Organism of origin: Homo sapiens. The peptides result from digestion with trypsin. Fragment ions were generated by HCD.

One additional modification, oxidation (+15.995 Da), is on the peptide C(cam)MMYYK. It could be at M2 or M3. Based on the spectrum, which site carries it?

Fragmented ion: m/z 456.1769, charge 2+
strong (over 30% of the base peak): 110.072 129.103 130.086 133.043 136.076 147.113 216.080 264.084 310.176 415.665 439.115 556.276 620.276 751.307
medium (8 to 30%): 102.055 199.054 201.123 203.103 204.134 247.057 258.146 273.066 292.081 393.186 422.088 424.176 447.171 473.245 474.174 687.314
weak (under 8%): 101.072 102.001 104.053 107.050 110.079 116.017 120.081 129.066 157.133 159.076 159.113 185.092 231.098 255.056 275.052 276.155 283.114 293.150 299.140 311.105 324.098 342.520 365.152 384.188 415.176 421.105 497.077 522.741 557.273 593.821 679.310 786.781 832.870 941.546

Site: M3. Peptide: C(cam)MM(ox)YYK. ion(s): b2 at 292.081 and y4 at 620.276 | fits: M3 | does not fit: M2.

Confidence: confident
Interpreted peaks: 147.113 y1, 310.176 y2, 473.245 y3, 620.276 y4, 751.307 y5, 292.081 b2, 439.115 b3, 129.103 y1-H2O, 130.086 y1-NH3, 293.150 y2-NH3, 556.276 y4-CH4SO, 687.314 y5-CH4SO, 421.105 b3-H2O, 133.043 a1, 264.084 a2, 424.176 p-CH4SO++, 447.171 p-H2O++, 283.114 int(M(ox)Y-CO), 311.105 int(M(ox)Y), 474.174 int(M(ox)YY), 104.053 imm. M, 136.076 imm. Y